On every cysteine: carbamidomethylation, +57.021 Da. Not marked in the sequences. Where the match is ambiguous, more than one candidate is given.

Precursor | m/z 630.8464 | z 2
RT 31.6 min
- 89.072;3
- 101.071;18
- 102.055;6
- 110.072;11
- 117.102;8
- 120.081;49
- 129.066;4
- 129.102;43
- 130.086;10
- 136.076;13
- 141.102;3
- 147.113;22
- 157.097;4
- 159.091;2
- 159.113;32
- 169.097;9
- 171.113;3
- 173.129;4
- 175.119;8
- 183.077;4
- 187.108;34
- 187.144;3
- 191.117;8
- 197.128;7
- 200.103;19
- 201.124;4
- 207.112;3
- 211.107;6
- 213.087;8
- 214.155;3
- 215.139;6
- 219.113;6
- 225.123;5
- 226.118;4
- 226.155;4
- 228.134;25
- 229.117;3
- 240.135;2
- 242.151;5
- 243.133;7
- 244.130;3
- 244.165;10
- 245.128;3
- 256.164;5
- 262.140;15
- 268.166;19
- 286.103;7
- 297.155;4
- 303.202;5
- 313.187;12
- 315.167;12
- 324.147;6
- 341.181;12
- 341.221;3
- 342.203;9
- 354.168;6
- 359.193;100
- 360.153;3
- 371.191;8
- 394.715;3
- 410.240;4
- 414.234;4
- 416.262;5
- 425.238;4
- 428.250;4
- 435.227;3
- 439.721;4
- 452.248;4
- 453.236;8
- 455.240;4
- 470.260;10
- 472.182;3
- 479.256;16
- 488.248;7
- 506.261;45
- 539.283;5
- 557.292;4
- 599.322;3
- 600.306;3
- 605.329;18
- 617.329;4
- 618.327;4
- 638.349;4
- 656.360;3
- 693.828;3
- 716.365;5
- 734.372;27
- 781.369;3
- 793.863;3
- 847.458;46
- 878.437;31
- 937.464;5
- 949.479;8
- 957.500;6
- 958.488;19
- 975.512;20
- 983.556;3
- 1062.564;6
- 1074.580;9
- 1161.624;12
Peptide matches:
* VSVQLEVFPDK (99%)
Calculated mass: 1259.6762 Da
Error: +1.7 ppm
Intensity explained: 71%
Measured neutral mass: 1259.678 Da
Residues whose order the peaks leave open: none
Peaks accounted for:
m/z 359.193: y3
m/z 120.081: Imm-F
m/z 847.458: y7
m/z 506.261: y4
m/z 129.102: y1-H2O
m/z 187.108: b2
m/z 159.113: a2
m/z 734.372: y6
m/z 228.134: internal-VQ
m/z 147.113: y1
m/z 975.512: y8
m/z 268.166: b3-H2O
m/z 958.488: y8-NH3
m/z 605.329: y5
m/z 101.071: Imm-Q
m/z 479.256: y8-H2O²⁺
m/z 262.140: y2
m/z 315.167: internal-SVQ
m/z 1161.624: y10
m/z 341.181: y3-H2O
m/z 130.086: y1-NH3
m/z 470.260: internal-VQLE
m/z 1074.580: y9
m/z 342.203: internal-LEV
m/z 169.097: b2-H2O
m/z 371.191: internal-QLE
m/z 213.087: internal-PD
m/z 488.248: y4-H2O
m/z 243.133: internal-LE
m/z 102.055: Imm-E
m/z 211.107: internal-EV-H2O
m/z 215.139: internal-LE-CO
m/z 957.500: y8-H2O
m/z 242.151: internal-QL
m/z 225.123: internal-LE-H2O
m/z 716.365: y6-H2O
m/z 428.250: internal-SVQL
m/z 201.124: internal-EV-CO
m/z 638.349: b6-H2O
m/z 414.234: b4
m/z 297.155: internal-SVQ-H2O
m/z 229.117: internal-EV
m/z 656.360: b6
m/z 360.153: internal-FPD
m/z 214.155: internal-QL-CO
m/z 245.128: internal-FP
m/z 244.130: y2-H2O
m/z 341.221: internal-VQL

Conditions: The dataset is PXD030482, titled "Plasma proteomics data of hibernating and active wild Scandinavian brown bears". Species sampled: Ursus arctos arctos. Sample details: material: blood plasma (EDTA); extract: 50K MWCO filter permeate. Proteolysis was carried out with trypsin. For these measurements the instrument was Q Exactive HF and fragmentation was done by HCD.